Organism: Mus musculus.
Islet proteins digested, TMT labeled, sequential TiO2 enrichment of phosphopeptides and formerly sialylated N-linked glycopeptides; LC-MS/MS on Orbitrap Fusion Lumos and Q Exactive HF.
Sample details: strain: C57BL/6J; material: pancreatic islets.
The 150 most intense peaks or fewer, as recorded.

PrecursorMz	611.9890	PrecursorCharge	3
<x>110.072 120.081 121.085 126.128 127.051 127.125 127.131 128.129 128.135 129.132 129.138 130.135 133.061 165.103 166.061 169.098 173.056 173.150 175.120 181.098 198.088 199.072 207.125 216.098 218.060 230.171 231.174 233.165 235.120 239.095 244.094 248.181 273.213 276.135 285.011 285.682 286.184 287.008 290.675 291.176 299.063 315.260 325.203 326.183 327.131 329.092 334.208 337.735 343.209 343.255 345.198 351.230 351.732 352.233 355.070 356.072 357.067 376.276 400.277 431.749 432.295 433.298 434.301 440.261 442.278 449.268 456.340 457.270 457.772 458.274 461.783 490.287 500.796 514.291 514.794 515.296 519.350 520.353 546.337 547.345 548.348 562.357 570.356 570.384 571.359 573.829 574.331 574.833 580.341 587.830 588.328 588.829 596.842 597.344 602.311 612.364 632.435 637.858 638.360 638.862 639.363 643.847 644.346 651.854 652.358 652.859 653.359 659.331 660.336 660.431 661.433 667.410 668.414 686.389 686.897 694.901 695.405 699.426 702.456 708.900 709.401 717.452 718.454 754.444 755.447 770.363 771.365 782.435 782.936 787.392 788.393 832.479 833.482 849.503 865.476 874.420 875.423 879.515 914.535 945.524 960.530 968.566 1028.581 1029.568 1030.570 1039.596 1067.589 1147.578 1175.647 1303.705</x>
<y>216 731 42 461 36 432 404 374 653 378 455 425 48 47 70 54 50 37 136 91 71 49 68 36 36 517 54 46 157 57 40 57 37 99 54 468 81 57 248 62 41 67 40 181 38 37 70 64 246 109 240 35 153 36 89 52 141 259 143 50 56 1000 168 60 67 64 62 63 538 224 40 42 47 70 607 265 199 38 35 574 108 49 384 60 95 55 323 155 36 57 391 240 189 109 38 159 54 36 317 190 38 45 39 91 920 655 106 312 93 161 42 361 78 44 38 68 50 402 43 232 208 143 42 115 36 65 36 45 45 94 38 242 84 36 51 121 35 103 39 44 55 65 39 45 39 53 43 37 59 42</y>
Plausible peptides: {"(tmt)-LGFLGN(deam)QSQGC(cam)VPAR": 0.98}
Monoisotopic mass: 1832.9406 Da
Precursor mass error: +2.5 ppm
Bonds covered: 13 of 14
Protein: Thrombospondin-3 (Thbs3, Q05895)
Location: 402-416
Precursor neutral mass: 1832.945 Da
Identified fragments:
ion	m/z
y1	175.120
y3	343.209
y4	442.278
y5	602.311
y6	659.331
y7	787.392
y8	874.420
b1	343.255
b2	400.277
b3	547.345
b4	660.431
b5	717.452
b6	832.479
b7	960.530
y3-18	325.203
y3-17	326.183
y7-17	770.363
b8-18	1029.568
a1	315.260
a3	519.350
a4	632.435
immonium F	120.081
whole tag	230.171
tag reporter	126.128
tag reporter	127.125
tag reporter	127.131
tag reporter	128.129
tag reporter	128.135
tag reporter	129.132
tag reporter	129.138
tag reporter	130.135
immonium F+i	121.085
whole tag+i	231.174
a3+i	520.353
b3+i	548.348
y6+i	660.336
b4+i	661.433
b5+i	718.454
y7-17+i	771.365
y7+i	788.393
b6+i	833.482
y8+i	875.423
b8-18+i	1030.570